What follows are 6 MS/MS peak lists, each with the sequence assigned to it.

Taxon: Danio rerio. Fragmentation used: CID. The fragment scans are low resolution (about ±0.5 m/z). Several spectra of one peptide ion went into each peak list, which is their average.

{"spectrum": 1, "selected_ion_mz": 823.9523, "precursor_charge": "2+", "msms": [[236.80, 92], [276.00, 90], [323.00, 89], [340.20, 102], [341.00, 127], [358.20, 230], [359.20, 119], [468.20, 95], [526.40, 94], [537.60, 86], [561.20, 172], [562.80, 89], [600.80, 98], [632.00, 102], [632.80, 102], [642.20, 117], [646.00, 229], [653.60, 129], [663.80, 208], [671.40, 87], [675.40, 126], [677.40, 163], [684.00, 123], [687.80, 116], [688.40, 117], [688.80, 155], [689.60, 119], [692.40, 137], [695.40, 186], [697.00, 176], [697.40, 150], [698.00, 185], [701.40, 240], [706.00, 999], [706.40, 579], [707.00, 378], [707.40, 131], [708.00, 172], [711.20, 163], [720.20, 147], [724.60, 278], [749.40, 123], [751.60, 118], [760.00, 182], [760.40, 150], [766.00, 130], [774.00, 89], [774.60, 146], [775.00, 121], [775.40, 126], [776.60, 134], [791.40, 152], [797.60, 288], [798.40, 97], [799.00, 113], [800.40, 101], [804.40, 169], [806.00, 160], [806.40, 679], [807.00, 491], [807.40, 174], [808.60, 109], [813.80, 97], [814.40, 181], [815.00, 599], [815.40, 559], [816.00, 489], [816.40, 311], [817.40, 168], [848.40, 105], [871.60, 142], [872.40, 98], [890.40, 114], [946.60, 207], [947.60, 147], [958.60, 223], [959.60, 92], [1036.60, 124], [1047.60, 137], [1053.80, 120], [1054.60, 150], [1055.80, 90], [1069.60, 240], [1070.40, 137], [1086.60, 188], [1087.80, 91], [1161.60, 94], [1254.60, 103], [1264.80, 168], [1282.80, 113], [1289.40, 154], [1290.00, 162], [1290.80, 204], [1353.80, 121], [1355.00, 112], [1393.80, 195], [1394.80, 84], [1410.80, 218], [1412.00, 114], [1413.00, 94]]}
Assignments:
| m/z | ion |
|---|---|
| 358.20 | y3 +PNK |
| 701.40 | y6 +TNK |
| 814.40 | y7 +I |
| 871.60 | y8 +G |
| 958.60 | y9 +S |
| 1086.60 | y10 +Q |
| 1353.80 | y13 +PGL |
| 677.40 | y13^2+ |
| 1410.80 | y14 +G |
| 706.00 | y14^2+ |
| 774.60 | y15^2+ +H |
| 561.20 | b6 |
| 946.60 | b10 |
| 1047.60 | b11 +T |
| 1161.60 | b12 +N |
| 340.20 | y3-H2O |
| 1069.60 | y10-NH3 |
| 1393.80 | y14-NH3 |
| 671.40 | b7-H2O |
| 815.00 | prec-H2O^2+ |
| 872.40 | y8 isotope |
| 947.60 | b10 isotope |
| 959.60 | y9 isotope |
| 1070.40 | y10-NH3 isotope |
| 1355.00 | y13 isotope |
| 1394.80 | y14-NH3 isotope |
| 1412.00 | y14 isotope |
Candidates, best first:
  VHGPGLQSGITNKPNK [99%]

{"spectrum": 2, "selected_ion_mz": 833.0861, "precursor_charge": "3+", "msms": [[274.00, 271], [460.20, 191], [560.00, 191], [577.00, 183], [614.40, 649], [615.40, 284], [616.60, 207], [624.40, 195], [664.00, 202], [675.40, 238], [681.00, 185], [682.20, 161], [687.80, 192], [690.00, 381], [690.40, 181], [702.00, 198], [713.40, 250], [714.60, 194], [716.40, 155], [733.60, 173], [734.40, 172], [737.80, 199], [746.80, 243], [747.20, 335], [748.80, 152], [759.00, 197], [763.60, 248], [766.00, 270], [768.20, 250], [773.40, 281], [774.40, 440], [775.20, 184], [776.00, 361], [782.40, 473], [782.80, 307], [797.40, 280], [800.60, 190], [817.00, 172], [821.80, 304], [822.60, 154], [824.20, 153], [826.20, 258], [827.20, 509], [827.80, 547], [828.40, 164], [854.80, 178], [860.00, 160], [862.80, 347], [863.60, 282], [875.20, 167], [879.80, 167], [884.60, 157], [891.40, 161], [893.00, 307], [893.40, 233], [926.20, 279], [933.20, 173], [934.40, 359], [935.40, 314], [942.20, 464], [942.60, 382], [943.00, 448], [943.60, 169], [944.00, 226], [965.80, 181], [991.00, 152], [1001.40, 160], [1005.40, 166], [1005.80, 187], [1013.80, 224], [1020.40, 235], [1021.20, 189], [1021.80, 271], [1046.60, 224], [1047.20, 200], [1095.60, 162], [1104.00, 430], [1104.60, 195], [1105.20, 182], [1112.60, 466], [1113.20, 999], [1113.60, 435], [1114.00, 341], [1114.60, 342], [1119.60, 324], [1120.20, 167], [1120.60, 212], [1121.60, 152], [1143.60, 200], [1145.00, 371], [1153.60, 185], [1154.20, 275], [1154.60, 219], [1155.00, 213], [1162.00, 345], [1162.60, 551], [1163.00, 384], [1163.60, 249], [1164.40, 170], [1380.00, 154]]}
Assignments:
| m/z | ion |
|---|---|
| 460.20 | y3 +WVR |
| 614.40 | y5 +PG |
| 774.40 | y6 +C[Carbamidomethyl] |
| 934.40 | y7 +C[Carbamidomethyl] |
| 1005.40 | y8 +A |
| 1119.60 | y9 +N |
| 893.00 | y16^2+ |
| 1021.80 | y18^2+ +TR |
| 713.40 | b6 |
| 577.00 | b11^2+ |
| 690.00 | b13^2+ +LL |
| 747.20 | b14^2+ +N |
| 782.40 | b15^2+ +A |
| 862.80 | b16^2+ +C[Carbamidomethyl] |
| 942.60 | b17^2+ +C[Carbamidomethyl] |
| 991.00 | b18^2+ +P |
| 1112.60 | b20^2+ +GW |
| 1162.00 | b21^2+ +V |
| 827.20 | prec-H2O^3+ |
| 615.40 | y5 isotope |
Candidates, best first:
  VLNETRPGDGILLNAC[Carbamidomethyl]C[Carbamidomethyl]PGWVR [99%]

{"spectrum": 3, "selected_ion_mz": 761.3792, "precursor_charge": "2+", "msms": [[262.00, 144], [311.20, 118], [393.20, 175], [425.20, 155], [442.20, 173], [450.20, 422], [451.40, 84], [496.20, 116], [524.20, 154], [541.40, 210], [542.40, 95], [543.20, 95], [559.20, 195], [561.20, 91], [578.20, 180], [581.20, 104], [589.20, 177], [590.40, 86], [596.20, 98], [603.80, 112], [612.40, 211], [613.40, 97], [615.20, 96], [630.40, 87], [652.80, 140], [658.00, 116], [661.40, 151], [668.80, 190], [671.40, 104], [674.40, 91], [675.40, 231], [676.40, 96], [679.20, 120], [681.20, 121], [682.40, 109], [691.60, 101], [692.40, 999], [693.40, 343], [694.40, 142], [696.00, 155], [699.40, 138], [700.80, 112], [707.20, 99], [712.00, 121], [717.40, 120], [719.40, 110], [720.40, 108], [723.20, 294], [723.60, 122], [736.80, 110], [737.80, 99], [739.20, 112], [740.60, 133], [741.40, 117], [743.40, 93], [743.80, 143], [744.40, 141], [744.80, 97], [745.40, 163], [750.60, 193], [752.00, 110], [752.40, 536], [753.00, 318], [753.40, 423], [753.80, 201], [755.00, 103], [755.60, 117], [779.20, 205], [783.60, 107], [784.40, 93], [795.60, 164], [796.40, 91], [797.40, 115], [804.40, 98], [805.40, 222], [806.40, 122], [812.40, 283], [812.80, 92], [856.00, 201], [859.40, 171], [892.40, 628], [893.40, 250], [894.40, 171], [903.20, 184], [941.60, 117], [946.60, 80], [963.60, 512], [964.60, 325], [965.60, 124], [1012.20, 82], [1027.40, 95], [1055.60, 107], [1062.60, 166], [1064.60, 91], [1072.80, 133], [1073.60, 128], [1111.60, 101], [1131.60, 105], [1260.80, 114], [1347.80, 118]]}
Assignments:
| m/z | ion |
|---|---|
| 262.00 | y2 +SR |
| 393.20 | y3 +M |
| 450.20 | y4 +G |
| 578.20 | y5 +Q |
| 692.40 | y6 +N |
| 805.40 | y7 +L |
| 892.40 | y8 +S |
| 963.60 | y9 +A |
| 1062.60 | y10 +V |
| 559.20 | b6 |
| 630.40 | b7 +A |
| 717.40 | b8 +S |
| 311.20 | b4-H2O |
| 442.20 | b5-H2O |
| 541.40 | b6-H2O |
| 612.40 | b7-H2O |
| 699.40 | b8-H2O |
| 812.40 | b9-H2O |
| 1055.60 | b11-NH3 |
| 1111.60 | b12-H2O |
| 752.40 | prec-H2O^2+ |
| 451.40 | y4 isotope |
| 542.40 | b6-H2O isotope |
| 613.40 | b7-H2O isotope |
| 693.40 | y6 isotope |
| 806.40 | y7 isotope |
| 893.40 | y8 isotope |
| 964.60 | y9 isotope |
Candidates, best first:
  SIGAMVASLNQGMSR [99%]

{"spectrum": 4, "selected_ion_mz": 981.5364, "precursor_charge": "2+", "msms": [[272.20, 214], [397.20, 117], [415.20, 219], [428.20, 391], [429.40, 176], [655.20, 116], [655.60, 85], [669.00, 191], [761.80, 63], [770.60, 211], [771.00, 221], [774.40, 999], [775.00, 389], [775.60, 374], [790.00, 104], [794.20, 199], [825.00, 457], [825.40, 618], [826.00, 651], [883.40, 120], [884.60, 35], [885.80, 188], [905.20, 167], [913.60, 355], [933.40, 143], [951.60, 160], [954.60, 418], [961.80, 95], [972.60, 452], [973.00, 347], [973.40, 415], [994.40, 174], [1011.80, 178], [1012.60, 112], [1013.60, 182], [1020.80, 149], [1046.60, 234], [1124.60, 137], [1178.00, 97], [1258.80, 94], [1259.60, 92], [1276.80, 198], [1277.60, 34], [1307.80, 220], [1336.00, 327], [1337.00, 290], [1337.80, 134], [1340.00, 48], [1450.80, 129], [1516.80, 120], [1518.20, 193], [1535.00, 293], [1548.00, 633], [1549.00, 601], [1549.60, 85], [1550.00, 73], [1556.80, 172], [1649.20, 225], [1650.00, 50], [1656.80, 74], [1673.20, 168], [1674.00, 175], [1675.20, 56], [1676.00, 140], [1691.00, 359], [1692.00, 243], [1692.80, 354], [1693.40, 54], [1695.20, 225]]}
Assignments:
| m/z | ion |
|---|---|
| 272.20 | y2 +PR |
| 428.20 | y4 +GV |
| 655.60 | y6 +QV |
| 770.60 | y7 +D |
| 1011.80 | y9 +QI |
| 1124.60 | y10 +L |
| 1336.00 | y12 +PN |
| 1450.80 | y13 +D |
| 1548.00 | y14 +P |
| 774.40 | y14^2+ |
| 1649.20 | y15 +T |
| 825.40 | y15^2+ |
| 415.20 | b4 |
| 951.60 | b9 |
| 1307.80 | b12 +QID |
| 1535.00 | b14 +QV |
| 1691.00 | b16 +GV |
| 1673.20 | b16-H2O |
| 972.60 | prec-H2O^2+ |
| 1337.00 | y12 isotope |
| 1549.00 | y14 isotope |
| 1650.00 | y15 isotope |
| 1692.00 | b16 isotope |
Candidates, best first:
  TVITPDPNLQIDQVGVPR [99%]

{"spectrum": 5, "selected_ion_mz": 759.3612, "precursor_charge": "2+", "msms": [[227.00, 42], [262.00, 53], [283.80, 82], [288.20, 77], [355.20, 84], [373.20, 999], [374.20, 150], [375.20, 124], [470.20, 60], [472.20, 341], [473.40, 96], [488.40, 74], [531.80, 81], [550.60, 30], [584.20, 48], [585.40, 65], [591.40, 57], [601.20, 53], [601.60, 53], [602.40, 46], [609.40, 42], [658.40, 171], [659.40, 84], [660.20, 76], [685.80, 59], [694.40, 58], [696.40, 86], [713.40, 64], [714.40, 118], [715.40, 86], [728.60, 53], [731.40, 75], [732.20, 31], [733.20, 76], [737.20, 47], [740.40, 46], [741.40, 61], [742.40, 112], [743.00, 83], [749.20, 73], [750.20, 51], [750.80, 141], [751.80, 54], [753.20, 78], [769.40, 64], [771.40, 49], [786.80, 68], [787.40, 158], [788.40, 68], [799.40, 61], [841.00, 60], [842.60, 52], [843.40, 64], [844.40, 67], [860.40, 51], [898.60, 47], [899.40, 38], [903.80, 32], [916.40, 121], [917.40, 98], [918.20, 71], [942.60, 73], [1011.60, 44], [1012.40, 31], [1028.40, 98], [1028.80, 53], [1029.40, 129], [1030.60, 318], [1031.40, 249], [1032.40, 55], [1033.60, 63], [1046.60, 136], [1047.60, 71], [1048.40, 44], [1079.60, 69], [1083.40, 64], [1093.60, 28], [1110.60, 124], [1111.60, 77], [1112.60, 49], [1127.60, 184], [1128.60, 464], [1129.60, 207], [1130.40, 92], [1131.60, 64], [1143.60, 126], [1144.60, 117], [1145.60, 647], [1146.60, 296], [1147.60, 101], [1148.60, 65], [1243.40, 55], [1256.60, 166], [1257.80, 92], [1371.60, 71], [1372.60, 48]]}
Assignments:
| m/z | ion |
|---|---|
| 373.20 | y3 +PEK |
| 472.20 | y4 +V |
| 601.20 | y5 +E |
| 658.40 | y6 +G |
| 787.40 | y7 +E |
| 916.40 | y8 +E |
| 1030.60 | y9 +N |
| 1143.60 | y10 +L |
| 1256.60 | y11 +L |
| 375.20 | b3 +TC[Carbamidomethyl]L |
| 488.40 | b4 +L |
| 731.40 | b6 +NE |
| 860.40 | b7 +E |
| 1046.60 | b9 +GE |
| 1145.60 | b10 +V |
| 1371.60 | b12 +PE |
| 355.20 | y3-H2O |
| 769.40 | y7-H2O |
| 470.20 | b4-H2O |
| 585.40 | b5-NH3 |
| 713.40 | b6-H2O |
| 714.40 | b6-NH3 |
| 843.40 | b7-NH3 |
| 1028.40 | b9-H2O |
| 1029.40 | b9-NH3 |
| 1127.60 | b10-H2O |
| 1128.60 | b10-NH3 |
| 374.20 | y3 isotope |
| 473.40 | y4 isotope |
| 659.40 | y6 isotope |
| 788.40 | y7 isotope |
| 1031.40 | y9 isotope |
| 1047.60 | b9 isotope |
| 1129.60 | b10-NH3 isotope |
| 1146.60 | b10 isotope |
| 1372.60 | b12 isotope |
Candidates, best first:
  TC[Carbamidomethyl]LLNEEGEVPEK [99%]

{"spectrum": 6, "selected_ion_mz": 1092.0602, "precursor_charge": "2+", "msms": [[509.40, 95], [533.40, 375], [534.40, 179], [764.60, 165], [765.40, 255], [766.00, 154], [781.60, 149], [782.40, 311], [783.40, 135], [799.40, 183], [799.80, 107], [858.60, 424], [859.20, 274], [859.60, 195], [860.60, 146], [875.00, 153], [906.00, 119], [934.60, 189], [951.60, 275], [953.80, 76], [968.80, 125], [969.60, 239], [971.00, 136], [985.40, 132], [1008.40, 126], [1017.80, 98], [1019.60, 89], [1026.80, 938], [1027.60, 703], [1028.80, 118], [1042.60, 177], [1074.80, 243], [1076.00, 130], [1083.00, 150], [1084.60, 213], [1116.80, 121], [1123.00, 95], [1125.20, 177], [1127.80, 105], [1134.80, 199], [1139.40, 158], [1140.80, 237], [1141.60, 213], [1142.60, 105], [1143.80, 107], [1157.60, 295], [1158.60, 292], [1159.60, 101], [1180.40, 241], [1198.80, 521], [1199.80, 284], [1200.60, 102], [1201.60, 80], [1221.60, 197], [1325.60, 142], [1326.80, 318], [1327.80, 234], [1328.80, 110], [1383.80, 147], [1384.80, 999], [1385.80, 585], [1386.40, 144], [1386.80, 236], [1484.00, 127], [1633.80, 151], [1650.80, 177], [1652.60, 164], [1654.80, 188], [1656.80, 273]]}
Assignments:
| m/z | ion |
|---|---|
| 533.40 | y4 |
| 858.60 | y7 +PEV |
| 1026.80 | y9 +PA |
| 1198.80 | y11 +GD |
| 1384.80 | y12 +W |
| 1484.00 | y13 +V |
| 1654.80 | y15 +GN |
| 799.40 | b8 |
| 985.40 | b9 +W |
| 1042.60 | b10 +G |
| 1157.60 | b11 +D |
| 1325.60 | b13 +PA |
| 1650.80 | b16 +PEV |
| 781.60 | b8-H2O |
| 782.40 | b8-NH3 |
| 1633.80 | b16-NH3 |
| 953.80 | b18-H2O^2+ |
| 534.40 | y4 isotope |
| 783.40 | b8-NH3 isotope |
| 1199.80 | y11 isotope |
| 1385.80 | y12 isotope |
Candidates, best first:
  SLNLTGNVWGDPAPEVSWIK [90%]